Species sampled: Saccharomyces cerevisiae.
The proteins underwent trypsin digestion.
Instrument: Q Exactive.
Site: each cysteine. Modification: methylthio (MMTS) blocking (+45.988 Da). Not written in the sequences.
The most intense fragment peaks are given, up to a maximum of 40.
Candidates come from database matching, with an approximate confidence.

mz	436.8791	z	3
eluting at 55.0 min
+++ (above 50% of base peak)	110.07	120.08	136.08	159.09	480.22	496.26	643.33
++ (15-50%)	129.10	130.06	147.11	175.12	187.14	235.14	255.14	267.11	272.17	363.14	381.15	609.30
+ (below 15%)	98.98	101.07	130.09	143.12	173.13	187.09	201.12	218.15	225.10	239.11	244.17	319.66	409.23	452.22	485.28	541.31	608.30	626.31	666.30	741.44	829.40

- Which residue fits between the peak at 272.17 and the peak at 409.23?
  A difference of 137.06 is observed; it matches histidine (H), residue mass 137.06.

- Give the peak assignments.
  110.07 → H immonium
120.08 → F immonium
159.09 → W immonium
175.12 → y_1+
225.10 → int SH
239.11 → a_2+
255.14 → y_2-NH3+
267.11 → b_2+
272.17 → y_2+
363.14 → b_3-H2O+
381.15 → b_3+
409.23 → y_3+
452.22 → a_4+
480.22 → b_4+
496.26 → y_4+
643.33 → y_5+
666.30 → b_5+
829.40 → y_6+

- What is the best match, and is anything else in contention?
  HENVWFSHPR (prob. 99%)

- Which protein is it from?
  Small ribosomal subunit protein uS14B (RPS29B, P41058), residues 3 to 12; the same sequence is also encoded elsewhere (other genes: 1).